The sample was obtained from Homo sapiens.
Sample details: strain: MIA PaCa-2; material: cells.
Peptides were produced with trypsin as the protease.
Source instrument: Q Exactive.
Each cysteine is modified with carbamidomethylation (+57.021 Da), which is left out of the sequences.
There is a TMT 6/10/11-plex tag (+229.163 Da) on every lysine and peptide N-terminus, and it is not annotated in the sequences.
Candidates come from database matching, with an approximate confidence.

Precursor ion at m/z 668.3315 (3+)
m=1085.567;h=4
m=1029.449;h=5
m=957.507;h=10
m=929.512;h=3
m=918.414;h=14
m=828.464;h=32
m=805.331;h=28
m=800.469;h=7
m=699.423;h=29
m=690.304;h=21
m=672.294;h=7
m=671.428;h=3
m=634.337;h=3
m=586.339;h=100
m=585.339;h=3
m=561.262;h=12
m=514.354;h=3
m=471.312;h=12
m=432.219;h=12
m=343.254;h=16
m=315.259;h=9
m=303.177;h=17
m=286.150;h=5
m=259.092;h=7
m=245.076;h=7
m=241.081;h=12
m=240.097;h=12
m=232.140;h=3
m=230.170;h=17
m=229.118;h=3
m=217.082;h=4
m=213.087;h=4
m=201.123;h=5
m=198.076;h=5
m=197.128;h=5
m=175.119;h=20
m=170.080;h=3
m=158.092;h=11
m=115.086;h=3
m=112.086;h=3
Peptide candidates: {"IQDLEEQLDEEEGAR": 0.99}
Chemical formula: C80[13C]4H136N21[15N]O34
Calculated monoisotopic mass: 2001.9694 Da
Mass error: +1.6 ppm
Cleavages seen: 13 of 14
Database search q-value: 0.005
Protein match: Myosin-10 (MYH10, P35580)
Specificity: one end was not made by the enzyme
Order taken from the database: G13-A14
Annotated peaks: b3 (586.339) | b5 (828.464) | b4 (699.423) | y7 (805.331) | y6 (690.304) | y1 (175.119) | whole tag (230.170) | y3 (303.177) | b1 (343.254) | y8 (918.414) | y4 (432.219) | b2 (471.312) | EE-18 internal (241.081) | y5 (561.262) | y1-17 (158.092) | b6 (957.507) | a1 (315.259) | EE internal (259.092) | DE internal (245.076) | y6-18 (672.294) | a5 (800.469) | y3-17 (286.150) | y9-17 (1029.449) | DL-28 internal (201.123) | b7 (1085.567) | DE-28 internal (217.082) | DL internal (229.118) | a6 (929.512) | a4 (671.428) | immonium R-17 (112.086)